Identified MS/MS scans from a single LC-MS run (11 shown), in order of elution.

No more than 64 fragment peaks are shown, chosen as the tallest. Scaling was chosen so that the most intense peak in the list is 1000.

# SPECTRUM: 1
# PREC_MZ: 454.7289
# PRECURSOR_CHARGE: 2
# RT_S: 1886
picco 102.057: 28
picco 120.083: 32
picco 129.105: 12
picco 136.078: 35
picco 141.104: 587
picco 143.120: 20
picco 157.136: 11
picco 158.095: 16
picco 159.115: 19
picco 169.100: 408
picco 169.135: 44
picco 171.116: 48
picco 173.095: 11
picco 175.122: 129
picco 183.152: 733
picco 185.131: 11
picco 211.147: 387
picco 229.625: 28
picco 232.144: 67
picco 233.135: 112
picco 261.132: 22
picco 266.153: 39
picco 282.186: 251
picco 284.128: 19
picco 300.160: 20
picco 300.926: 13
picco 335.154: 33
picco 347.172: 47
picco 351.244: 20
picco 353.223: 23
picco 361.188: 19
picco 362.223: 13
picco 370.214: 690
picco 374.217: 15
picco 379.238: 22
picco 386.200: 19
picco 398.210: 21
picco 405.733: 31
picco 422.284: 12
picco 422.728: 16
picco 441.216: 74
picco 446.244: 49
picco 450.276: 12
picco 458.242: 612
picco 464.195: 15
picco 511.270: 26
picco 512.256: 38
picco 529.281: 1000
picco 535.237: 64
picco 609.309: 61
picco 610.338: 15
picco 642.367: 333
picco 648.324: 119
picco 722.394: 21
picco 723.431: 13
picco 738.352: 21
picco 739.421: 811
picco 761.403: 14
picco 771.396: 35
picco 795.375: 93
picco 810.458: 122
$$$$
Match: M(ox)ILAEC(cam)R (90%)
Mass error: +19.4 ppm
Backbone bonds with an ion: 6 of 6
From protein: Large ribosomal subunit protein uL2 (rplB, A0A1D2JV97)
Ions assigned: [(102.057, "E immonium"), (158.095, "y1-NH3"), (175.122, "y1"), (233.135, "a2"), (261.132, "b2"), (335.154, "y2"), (374.217, "b3"), (422.728, "precursor-CH4SO++"), (464.195, "y3"), (535.237, "y4"), (648.324, "y5"), (761.403, "y6")]

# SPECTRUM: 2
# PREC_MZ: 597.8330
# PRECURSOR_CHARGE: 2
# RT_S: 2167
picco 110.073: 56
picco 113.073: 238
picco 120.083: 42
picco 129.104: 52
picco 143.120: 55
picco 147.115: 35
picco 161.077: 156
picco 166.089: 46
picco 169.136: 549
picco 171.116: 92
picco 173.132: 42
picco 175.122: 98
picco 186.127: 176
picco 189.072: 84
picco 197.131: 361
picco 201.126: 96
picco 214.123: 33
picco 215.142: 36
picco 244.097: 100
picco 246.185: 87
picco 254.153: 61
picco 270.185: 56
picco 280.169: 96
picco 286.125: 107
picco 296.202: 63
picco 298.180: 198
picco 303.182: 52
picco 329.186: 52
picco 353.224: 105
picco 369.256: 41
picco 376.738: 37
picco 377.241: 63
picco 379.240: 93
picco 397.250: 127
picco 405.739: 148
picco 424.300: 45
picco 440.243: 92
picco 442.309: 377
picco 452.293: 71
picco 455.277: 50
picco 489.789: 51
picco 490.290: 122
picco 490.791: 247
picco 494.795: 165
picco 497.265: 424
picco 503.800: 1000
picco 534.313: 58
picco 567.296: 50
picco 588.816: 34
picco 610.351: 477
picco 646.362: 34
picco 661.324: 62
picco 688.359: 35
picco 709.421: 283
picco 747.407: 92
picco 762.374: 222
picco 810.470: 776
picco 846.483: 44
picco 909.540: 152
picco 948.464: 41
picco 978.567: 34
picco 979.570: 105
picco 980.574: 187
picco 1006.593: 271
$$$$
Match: GMPVTVIGHQR (99%)
Mass error: +14.7 ppm
Backbone bonds with an ion: 9 of 10
From protein: Acetyl-coenzyme A carboxylase carboxyl transferase subunit alpha (accA, A0A1D2LE85)
Ions assigned: [(110.073, "H immonium"), (143.120, "int(IG-CO)"), (161.077, "a2"), (169.136, "int(PV-CO)"), (171.116, "int(IG)"), (173.132, "int(VT-CO)"), (175.122, "y1"), (189.072, "b2"), (197.131, "int(PV)"), (201.126, "int(VT)"), (270.185, "int(VIG)"), (280.169, "int(PVT-H2O)"), (286.125, "b3"), (298.180, "int(PVT)"), (303.182, "y2"), (397.250, "int(PVTV)"), (405.739, "y7++"), (440.243, "y3"), (455.277, "y8++"), (494.795, "y9-H2O++"), (497.265, "y4"), (503.800, "y9++"), (610.351, "y5"), (709.421, "y6"), (810.470, "y7"), (909.540, "y8"), (1006.593, "y9")]

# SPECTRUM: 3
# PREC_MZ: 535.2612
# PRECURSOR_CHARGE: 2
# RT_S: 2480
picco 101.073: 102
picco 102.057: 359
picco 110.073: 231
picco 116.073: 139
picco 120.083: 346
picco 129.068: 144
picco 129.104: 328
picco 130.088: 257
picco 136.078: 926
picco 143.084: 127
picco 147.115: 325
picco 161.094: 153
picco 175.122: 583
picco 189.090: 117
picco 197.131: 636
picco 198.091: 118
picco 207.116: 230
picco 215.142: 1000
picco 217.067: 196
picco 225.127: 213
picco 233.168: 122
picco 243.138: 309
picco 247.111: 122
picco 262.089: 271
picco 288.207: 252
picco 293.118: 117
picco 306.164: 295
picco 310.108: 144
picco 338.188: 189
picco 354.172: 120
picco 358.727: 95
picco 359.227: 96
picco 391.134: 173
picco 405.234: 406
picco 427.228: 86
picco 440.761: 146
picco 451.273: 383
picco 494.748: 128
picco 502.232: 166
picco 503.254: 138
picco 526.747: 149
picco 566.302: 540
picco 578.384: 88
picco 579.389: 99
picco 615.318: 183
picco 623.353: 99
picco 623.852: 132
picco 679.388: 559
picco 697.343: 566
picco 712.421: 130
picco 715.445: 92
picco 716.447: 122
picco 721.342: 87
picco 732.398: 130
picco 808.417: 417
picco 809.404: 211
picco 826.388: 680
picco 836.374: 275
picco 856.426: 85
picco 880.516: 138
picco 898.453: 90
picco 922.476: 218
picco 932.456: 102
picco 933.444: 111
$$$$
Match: M(ox)NELDLYR (99%)
Mass error: +15.7 ppm
Backbone bonds with an ion: 7 of 7
From protein: MarR family transcriptional regulator (CNY62_07660, A0A1D2LNZ8)
Ions assigned: [(102.057, "E immonium"), (136.078, "Y immonium"), (175.122, "y1"), (198.091, "b2-CH4SO"), (262.089, "b2"), (338.188, "y2"), (391.134, "b3"), (451.273, "y3"), (526.747, "precursor-NH3++"), (566.302, "y4"), (679.388, "y5"), (922.476, "y7")]

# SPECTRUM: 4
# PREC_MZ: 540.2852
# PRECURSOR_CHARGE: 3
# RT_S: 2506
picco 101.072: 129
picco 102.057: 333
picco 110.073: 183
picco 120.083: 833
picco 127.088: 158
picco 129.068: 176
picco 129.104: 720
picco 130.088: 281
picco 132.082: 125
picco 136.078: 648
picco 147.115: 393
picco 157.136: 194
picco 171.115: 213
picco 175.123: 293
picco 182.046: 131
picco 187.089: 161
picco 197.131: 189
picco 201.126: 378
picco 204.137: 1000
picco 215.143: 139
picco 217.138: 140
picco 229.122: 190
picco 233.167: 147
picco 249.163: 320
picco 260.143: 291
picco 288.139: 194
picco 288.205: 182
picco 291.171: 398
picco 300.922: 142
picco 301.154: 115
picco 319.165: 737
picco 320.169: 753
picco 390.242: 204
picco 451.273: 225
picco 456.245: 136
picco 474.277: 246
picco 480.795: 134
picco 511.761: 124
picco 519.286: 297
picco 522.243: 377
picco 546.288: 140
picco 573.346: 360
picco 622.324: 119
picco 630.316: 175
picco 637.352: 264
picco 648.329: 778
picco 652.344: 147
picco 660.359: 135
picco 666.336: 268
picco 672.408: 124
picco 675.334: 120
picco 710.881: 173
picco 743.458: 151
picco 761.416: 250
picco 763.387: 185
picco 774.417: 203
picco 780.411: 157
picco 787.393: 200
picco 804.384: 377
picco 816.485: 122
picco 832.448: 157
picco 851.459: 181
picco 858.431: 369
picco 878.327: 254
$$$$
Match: IKADTEEAIEEVSGK (99%)
Mass error: +14.8 ppm
Backbone bonds with an ion: 8 of 14
From protein: General stress protein (CNY62_10235, A0A1D2JXD2)
Ions assigned: [(102.057, "E immonium"), (129.104, "y1-H2O"), (130.088, "y1-NH3"), (147.115, "y1"), (204.137, "y2"), (260.143, "y5++"), (291.171, "y3"), (390.242, "y4"), (519.286, "y5"), (630.316, "y6-H2O"), (648.329, "y6"), (761.416, "y7"), (787.393, "b7"), (832.448, "y8"), (858.431, "b8")]

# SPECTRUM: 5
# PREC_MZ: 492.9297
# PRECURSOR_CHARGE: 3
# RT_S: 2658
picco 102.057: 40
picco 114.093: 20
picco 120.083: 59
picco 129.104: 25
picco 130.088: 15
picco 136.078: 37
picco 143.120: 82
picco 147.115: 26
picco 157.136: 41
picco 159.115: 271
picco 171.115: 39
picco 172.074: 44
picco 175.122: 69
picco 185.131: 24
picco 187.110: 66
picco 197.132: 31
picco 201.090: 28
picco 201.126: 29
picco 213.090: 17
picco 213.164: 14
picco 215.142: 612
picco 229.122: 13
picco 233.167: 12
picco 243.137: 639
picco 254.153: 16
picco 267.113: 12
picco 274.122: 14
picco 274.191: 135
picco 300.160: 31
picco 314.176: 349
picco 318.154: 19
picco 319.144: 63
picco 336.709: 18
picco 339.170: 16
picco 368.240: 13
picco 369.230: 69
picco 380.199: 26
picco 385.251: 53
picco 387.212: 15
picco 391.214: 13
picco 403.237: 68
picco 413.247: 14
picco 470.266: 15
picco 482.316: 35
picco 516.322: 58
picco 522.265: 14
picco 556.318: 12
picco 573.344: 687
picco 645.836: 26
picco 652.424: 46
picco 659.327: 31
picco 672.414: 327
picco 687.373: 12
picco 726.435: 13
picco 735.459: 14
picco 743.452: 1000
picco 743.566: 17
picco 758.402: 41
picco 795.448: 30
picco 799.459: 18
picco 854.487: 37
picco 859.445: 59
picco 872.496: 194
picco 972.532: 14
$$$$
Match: SVGNFITVHDM(ox)LK (90%)
Mass error: +15.6 ppm
Backbone bonds with an ion: 7 of 12
From protein: Cysteine--tRNA ligase (cysS, A0A1D2LV38)
Ions assigned: [(120.083, "F immonium"), (129.104, "y1-H2O"), (130.088, "y1-NH3"), (147.115, "y1"), (159.115, "a2"), (187.110, "b2"), (522.265, "y4"), (645.836, "y11++"), (659.327, "y5"), (758.402, "y6"), (795.448, "y7-CH4SO"), (859.445, "y7"), (972.532, "y8")]
Probable second peptide in the scan: LEAVGLEVR (2+), giving y1 175.122, b2 243.137, y2 274.191, b3 314.176, y3 403.237, b4 413.247, b5 470.266, y4 516.322, y5 573.344, y6 672.414, y7 743.452, y8 872.496

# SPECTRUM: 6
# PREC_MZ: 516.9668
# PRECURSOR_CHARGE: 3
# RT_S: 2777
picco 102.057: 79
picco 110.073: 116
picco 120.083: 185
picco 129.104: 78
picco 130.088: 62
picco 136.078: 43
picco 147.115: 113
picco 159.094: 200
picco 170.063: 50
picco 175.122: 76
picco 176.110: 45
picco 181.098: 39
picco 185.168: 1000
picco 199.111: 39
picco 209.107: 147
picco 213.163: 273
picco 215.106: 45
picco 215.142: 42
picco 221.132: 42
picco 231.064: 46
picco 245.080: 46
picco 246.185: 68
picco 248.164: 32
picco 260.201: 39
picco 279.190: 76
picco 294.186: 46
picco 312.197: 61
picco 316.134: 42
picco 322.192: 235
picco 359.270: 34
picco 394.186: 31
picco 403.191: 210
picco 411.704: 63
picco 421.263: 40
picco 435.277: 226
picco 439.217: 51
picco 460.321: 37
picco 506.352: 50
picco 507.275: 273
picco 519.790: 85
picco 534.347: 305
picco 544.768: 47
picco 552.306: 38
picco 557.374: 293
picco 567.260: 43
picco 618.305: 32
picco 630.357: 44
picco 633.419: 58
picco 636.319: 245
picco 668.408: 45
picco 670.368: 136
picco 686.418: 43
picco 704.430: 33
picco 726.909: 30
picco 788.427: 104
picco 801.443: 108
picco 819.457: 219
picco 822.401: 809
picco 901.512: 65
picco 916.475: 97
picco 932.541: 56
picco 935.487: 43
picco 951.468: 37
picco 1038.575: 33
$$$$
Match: AHILVVDDEPTIVK (99%)
Mass error: +14.6 ppm
Backbone bonds with an ion: 12 of 13
From protein: DNA-binding response regulator (phoP, A0A1D2KWI1)
Ions assigned: [(102.057, "E immonium"), (110.073, "H immonium"), (129.104, "y1-H2O"), (130.088, "y1-NH3"), (147.115, "y1"), (209.107, "b2"), (246.185, "y2"), (279.190, "y5++"), (294.186, "int(PTI-H2O)"), (312.197, "int(PTI)"), (322.192, "b3"), (359.270, "y3"), (435.277, "b4"), (460.321, "y4"), (506.352, "a5"), (534.347, "b5"), (557.374, "y5"), (633.419, "b6"), (668.408, "y6-H2O"), (686.418, "y6"), (801.443, "y7"), (916.475, "y8")]
Probable second peptide in the scan: VIAMVHLGTPSGEIK (3+), giving b2 213.163, y2 260.201, y6 630.357, y8 788.427, y9 901.512, y10 1038.575

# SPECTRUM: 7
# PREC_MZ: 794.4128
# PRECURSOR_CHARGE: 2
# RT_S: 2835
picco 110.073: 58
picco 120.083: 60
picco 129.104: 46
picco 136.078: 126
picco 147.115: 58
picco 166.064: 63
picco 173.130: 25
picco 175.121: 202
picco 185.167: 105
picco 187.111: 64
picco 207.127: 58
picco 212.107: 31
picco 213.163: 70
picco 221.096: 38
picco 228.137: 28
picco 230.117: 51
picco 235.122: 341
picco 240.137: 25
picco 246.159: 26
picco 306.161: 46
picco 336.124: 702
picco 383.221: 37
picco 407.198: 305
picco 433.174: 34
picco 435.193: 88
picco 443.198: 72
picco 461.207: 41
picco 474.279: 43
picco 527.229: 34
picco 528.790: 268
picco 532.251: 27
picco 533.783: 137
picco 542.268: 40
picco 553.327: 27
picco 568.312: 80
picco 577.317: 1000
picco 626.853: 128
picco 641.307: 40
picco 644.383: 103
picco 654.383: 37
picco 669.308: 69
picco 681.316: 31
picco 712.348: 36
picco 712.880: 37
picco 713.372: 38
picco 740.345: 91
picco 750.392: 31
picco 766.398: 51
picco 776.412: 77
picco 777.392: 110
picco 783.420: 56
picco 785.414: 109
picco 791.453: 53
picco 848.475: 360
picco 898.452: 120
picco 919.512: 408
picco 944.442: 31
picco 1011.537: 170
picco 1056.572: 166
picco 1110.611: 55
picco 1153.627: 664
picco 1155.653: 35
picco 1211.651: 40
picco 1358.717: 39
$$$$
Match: YGDVPHAGFGLGLER (99%)
Mass error: +16.9 ppm
Backbone bonds with an ion: 10 of 14
Ions assigned: [(110.073, "H immonium"), (120.083, "F immonium"), (136.078, "Y immonium"), (175.121, "y1"), (207.127, "int(PH-CO)"), (221.096, "b2"), (228.137, "int(GLG)"), (235.122, "int(PH)"), (306.161, "int(PHA)"), (336.124, "b3"), (407.198, "a4"), (435.193, "b4"), (528.790, "y10++"), (532.251, "b5"), (568.312, "y11-H2O++"), (577.317, "y11++"), (626.853, "y12++"), (644.383, "y6"), (669.308, "b6"), (712.348, "a7"), (712.880, "y14++"), (740.345, "b7"), (791.453, "y7"), (848.475, "y8"), (919.512, "y9"), (944.442, "b9"), (1056.572, "y10"), (1153.627, "y11")]

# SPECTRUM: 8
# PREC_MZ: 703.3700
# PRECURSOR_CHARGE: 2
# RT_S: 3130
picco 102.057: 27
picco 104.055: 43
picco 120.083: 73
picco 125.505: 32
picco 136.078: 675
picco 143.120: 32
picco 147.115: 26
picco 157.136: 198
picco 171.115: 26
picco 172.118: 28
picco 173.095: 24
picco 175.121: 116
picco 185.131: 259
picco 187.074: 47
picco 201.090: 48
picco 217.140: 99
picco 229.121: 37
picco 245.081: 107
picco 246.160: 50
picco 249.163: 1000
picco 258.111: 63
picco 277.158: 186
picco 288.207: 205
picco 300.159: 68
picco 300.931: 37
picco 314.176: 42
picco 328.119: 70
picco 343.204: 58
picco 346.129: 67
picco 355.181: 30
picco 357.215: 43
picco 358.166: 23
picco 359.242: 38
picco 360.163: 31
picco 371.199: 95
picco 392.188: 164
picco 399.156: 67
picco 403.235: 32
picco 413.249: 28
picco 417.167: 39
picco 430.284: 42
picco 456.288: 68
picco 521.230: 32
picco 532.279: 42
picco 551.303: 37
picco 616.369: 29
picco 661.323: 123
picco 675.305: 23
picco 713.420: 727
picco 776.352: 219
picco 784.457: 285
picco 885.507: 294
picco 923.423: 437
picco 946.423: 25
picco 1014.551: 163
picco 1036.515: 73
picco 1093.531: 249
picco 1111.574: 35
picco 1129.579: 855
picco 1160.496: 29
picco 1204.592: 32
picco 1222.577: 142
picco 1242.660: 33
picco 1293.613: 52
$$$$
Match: YIDETAPWALAR (99%)
Mass error: +15.4 ppm
Backbone bonds with an ion: 11 of 11
From protein: Methionine--tRNA ligase (metS, A0A1D2KGM5)
Ions assigned: [(102.057, "E immonium"), (136.078, "Y immonium"), (173.095, "int(TA)"), (175.121, "y1"), (229.121, "int(ID)"), (245.081, "int(DE)"), (246.160, "y2"), (249.163, "a2"), (277.158, "b2"), (328.119, "int(DET-H2O)"), (346.129, "int(DET)"), (355.181, "int(APW)"), (357.215, "y6++"), (358.166, "int(IDE)"), (359.242, "y3"), (392.188, "b3"), (417.167, "int(DETA)"), (430.284, "y4"), (521.230, "b4"), (616.369, "y5"), (675.305, "b6-H2O"), (713.420, "y6"), (784.457, "y7"), (885.507, "y8"), (1014.551, "y9"), (1111.574, "y10-H2O"), (1129.579, "y10"), (1242.660, "y11")]
Probable second peptide in the scan: LAEGLFDEEDLR (2+), giving b2 185.131, y2 288.207, b3 314.176, b4 371.199, y3 403.235, y4 532.279, y5 661.323, y6 776.352, y7 923.423, y8 1036.515, y9 1093.531, y10 1222.577, y11 1293.613

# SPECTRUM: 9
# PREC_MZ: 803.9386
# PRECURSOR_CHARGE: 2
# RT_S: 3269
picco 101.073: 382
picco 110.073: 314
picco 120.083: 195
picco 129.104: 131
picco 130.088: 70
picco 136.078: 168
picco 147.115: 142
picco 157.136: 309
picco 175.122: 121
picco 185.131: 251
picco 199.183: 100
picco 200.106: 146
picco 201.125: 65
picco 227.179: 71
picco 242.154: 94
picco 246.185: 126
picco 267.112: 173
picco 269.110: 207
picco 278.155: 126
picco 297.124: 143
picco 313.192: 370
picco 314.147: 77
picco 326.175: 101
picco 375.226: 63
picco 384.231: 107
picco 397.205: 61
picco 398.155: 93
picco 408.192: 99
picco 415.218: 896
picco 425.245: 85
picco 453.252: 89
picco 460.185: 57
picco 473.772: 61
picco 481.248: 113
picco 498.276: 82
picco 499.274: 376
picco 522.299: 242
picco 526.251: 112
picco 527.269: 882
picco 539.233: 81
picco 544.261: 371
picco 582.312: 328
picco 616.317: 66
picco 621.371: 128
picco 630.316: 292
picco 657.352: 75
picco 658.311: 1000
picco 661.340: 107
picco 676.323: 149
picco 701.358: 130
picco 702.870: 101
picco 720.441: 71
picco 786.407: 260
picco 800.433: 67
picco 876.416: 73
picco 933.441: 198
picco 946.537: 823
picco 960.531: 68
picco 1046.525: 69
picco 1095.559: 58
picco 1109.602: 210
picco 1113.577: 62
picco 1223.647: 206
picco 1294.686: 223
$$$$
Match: ALQANYPEVVFEVK (99%)
Mass error: +13.9 ppm
Backbone bonds with an ion: 12 of 13
From protein: Porphobilinogen deaminase (hemC, A0A1D2LKC4)
Ions assigned: [(101.073, "Q immonium"), (120.083, "F immonium"), (129.104, "y1-H2O"), (130.088, "y1-NH3"), (136.078, "Y immonium"), (147.115, "y1"), (157.136, "a2"), (185.131, "b2"), (246.185, "y2"), (313.192, "b3"), (326.175, "int(PEV)"), (375.226, "y3"), (384.231, "b4"), (425.245, "y7++"), (473.772, "y8++"), (481.248, "b5-NH3"), (498.276, "b5"), (522.299, "y4"), (621.371, "y5"), (661.340, "b6"), (701.358, "int(PEVVFE)"), (702.870, "y12-H2O++"), (720.441, "y6"), (946.537, "y8"), (1109.602, "y9"), (1223.647, "y10"), (1294.686, "y11")]

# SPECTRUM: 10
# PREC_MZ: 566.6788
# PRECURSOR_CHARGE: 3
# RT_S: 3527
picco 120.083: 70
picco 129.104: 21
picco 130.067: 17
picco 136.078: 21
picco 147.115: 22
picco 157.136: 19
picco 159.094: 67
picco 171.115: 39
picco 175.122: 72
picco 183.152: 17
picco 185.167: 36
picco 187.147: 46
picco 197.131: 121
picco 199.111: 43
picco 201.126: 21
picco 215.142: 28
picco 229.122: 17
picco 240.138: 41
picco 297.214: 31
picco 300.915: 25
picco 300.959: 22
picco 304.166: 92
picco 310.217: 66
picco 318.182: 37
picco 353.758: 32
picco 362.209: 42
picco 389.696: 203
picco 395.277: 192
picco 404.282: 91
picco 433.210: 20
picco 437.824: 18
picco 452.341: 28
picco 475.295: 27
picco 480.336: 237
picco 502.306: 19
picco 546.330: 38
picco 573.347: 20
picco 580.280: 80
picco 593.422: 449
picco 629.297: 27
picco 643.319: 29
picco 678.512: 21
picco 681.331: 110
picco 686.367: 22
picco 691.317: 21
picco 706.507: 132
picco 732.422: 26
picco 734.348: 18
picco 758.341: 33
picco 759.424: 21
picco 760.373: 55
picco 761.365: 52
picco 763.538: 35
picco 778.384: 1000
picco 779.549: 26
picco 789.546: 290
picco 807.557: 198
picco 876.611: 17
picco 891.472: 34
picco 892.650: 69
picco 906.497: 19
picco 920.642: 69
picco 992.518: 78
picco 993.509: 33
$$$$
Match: RIPIIITIPTFEER (99%)
Mass error: +15.9 ppm
Backbone bonds with an ion: 10 of 13
From protein: Putative transcriptional regulator (NifA/NtrC family), LevR (BTBSAS_40058, A0A1D2KTN0)
Ions assigned: [(120.083, "F immonium"), (171.115, "int(PT-CO)"), (175.122, "y1"), (187.147, "int(IT-CO)"), (197.131, "int(IT-H2O)"), (199.111, "int(PT)"), (215.142, "int(IT)"), (297.214, "b5++"), (304.166, "y2"), (353.758, "b6++"), (389.696, "y6++"), (395.277, "b7-H2O++"), (404.282, "b7++"), (433.210, "y3"), (452.341, "a4"), (480.336, "b4"), (580.280, "y4"), (593.422, "b5"), (678.512, "a6"), (681.331, "y5"), (706.507, "b6"), (760.373, "y6-H2O"), (761.365, "y6-NH3"), (778.384, "y6"), (789.546, "b7-H2O"), (807.557, "b7"), (891.472, "y7"), (892.650, "a8"), (920.642, "b8"), (992.518, "y8")]

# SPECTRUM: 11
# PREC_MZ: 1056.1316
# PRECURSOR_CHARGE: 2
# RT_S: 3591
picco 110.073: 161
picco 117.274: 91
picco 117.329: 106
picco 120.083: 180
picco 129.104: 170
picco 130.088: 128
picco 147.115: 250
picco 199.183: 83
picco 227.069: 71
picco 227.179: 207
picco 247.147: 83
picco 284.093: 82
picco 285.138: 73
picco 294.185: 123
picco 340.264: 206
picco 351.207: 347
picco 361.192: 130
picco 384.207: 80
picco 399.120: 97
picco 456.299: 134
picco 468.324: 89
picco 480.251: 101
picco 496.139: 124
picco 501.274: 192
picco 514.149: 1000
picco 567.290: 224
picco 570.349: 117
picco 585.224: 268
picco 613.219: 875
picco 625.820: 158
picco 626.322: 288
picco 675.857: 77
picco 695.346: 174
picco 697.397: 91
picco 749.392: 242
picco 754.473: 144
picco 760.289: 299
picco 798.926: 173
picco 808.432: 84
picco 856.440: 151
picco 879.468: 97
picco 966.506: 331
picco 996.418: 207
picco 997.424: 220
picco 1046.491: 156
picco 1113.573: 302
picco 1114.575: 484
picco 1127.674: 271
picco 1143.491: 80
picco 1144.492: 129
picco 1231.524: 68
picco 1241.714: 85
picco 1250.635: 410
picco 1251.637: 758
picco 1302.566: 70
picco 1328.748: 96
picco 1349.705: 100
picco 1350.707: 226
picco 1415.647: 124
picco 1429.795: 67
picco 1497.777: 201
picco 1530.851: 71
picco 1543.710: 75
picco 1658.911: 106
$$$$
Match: IILIGATTSNPYIAINPAIR (90%)
Mass error: +15.9 ppm
Backbone bonds with an ion: 11 of 19
Ions assigned: [(199.183, "a2"), (227.179, "b2"), (340.264, "b3"), (456.299, "y4"), (570.349, "y5"), (754.473, "y7"), (1127.674, "y10"), (1241.714, "y11"), (1328.748, "y12"), (1429.795, "y13"), (1530.851, "y14"), (1658.911, "y16")]

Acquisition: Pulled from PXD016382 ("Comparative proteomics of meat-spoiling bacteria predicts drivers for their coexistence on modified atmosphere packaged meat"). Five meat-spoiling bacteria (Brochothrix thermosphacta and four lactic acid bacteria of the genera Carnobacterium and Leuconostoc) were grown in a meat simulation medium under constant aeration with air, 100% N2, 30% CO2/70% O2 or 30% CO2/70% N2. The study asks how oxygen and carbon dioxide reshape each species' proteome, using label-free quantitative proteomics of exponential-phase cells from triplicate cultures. The sample: material: bacterial cells; medium: meat simulation medium; time: exponential growth phase. Protease for the digest: trypsin. The measurements used Q Exactive HF-X as the mass spectrometer and HCD for fragmentation.